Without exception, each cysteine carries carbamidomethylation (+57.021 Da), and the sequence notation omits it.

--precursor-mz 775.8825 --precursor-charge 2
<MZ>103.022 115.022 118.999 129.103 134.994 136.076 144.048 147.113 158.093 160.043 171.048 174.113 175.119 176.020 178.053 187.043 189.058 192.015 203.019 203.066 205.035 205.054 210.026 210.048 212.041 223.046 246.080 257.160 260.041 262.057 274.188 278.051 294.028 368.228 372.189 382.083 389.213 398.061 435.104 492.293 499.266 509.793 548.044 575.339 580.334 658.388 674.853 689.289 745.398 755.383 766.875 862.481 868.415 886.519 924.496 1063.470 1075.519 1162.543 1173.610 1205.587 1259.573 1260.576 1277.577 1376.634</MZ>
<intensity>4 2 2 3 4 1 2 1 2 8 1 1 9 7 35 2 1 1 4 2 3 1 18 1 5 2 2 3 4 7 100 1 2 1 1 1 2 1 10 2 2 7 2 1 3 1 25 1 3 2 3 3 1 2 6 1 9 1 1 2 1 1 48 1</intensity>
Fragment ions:
y1 +R: 175.119
y2 +V: 274.188
y3 +D: 389.213
y6 +GLV: 658.388
y8 +GF: 862.481
y9^2+ +R: 509.793
y13^2+: 674.853
b2 +SD: 203.066
b7: 689.289
b11: 1063.470
b12 +V: 1162.543
b13 +D: 1277.577
b14 +V: 1376.634
y1-NH3: 158.093
y2-NH3: 257.160
y3-NH3: 372.189
y11-NH3: 1173.610
b13-H2O: 1259.573
precursor-H2O^2+: 766.875
b13-H2O isotope: 1260.576
Proposed sequence: SDASGDRGFGLVDVR
Confidence: 99%
Modified residues: none
Formula: C64H103N21O24
Monoisotopic mass: 1549.7485 Da
Matched intensity: 55%
Backbone bonds with an ion: 8 of 14
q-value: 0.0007
Protein: Disks large homolog 5 (DLG5, Q8TDM6)
Observed mass: 1549.750 Da
Order not shown by the fragments: S1-D2, A3-D6, G8-F9, G10-L11

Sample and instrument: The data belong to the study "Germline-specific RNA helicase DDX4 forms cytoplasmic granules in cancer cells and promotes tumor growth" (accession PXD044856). Sample from Homo sapiens. Sample conditions: treatment: anti-DDX4 immunoprecipitation; extract: immunoprecipitate. The digest was prepared with trypsin. Fragment spectra were generated by HCD and measured on LTQ Orbitrap Elite.